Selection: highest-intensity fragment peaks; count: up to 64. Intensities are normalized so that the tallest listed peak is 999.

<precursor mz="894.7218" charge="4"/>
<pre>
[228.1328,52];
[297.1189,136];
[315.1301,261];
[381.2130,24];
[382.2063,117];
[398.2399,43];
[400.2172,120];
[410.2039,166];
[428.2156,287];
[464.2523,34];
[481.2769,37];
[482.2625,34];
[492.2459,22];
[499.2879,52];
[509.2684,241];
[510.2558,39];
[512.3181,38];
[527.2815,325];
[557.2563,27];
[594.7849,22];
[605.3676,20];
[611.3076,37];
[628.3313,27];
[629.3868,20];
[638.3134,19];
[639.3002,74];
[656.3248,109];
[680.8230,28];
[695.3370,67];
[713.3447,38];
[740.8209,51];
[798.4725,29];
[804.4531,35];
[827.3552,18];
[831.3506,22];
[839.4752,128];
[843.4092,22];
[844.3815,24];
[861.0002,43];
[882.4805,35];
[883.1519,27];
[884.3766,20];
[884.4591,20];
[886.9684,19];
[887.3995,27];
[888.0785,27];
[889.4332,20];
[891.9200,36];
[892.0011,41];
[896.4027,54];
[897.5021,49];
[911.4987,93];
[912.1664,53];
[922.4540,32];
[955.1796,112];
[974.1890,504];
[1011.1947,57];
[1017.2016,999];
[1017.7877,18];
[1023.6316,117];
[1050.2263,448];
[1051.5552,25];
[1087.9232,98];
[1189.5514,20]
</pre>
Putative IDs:
  EANLVEGMSEPSGLKPTDLPSVDSVPKPSIIVNR (probable)
Mods: none
Theoretical neutral mass: 3574.8553 Da
Error: +0.8 ppm
Share of listed intensity explained: 82%
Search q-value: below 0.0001
Neutral mass: 3574.858 Da
Ions assigned:
<pre>
[228.1328,52] "int NL";
[297.1189,136] "b3-H2O";
[315.1301,261] "b3";
[381.2130,24] "?";
[382.2063,117] "?";
[398.2399,43] "int ANLV";
[400.2172,120] "a4";
[410.2039,166] "b4-H2O";
[428.2156,287] "b4";
[464.2523,34] "?";
[481.2769,37] "?";
[482.2625,34] "?";
[492.2459,22] "?";
[499.2879,52] "a5";
[509.2684,241] "b5-H2O";
[510.2558,39] "b5-NH3";
[512.3181,38] "y9^2";
[527.2815,325] "b5";
[557.2563,27] "?";
[594.7849,22] "?";
[605.3676,20] "y11^2";
[611.3076,37] "int PTDLPS";
[628.3313,27] "a6";
[629.3868,20] "?";
[638.3134,19] "b6-H2O";
[639.3002,74] "b6-NH3";
[656.3248,109] "b6";
[680.8230,28] "?";
[695.3370,67] "b7-H2O";
[713.3447,38] "b7";
[740.8209,51] "?";
[798.4725,29] "?";
[804.4531,35] "y15^2";
[827.3552,18] "b8-NH3";
[831.3506,22] "?";
[839.4752,128] "y24^3";
[843.4092,22] "?";
[844.3815,24] "b8";
[861.0002,43] "y16^2";
[882.4805,35] "y25^3";
[883.1519,27] "?";
[884.3766,20] "?";
[884.4591,20] "?";
[886.9684,19] "?";
[887.3995,27] "?";
[888.0785,27] "?";
[889.4332,20] "?";
[891.9200,36] "?";
[892.0011,41] "?";
[896.4027,54] "?";
[897.5021,49] "?";
[911.4987,93] "y26^3";
[912.1664,53] "?";
[922.4540,32] "?";
[955.1796,112] "y27^3";
[974.1890,504] "y28^3";
[1011.1947,57] "?";
[1017.2016,999] "y29^3";
[1017.7877,18] "?";
[1023.6316,117] "y9";
[1050.2263,448] "y30^3";
[1051.5552,25] "?";
[1087.9232,98] "y31^3";
[1189.5514,20] "?"
</pre>

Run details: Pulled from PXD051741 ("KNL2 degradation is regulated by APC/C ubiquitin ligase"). The sample was prepared from Arabidopsis thaliana. The sample: extract: IgG bead affinity purification, in-gel tryptic digest. The proteins had been digested by trypsin. The mass spectrometer was maXis.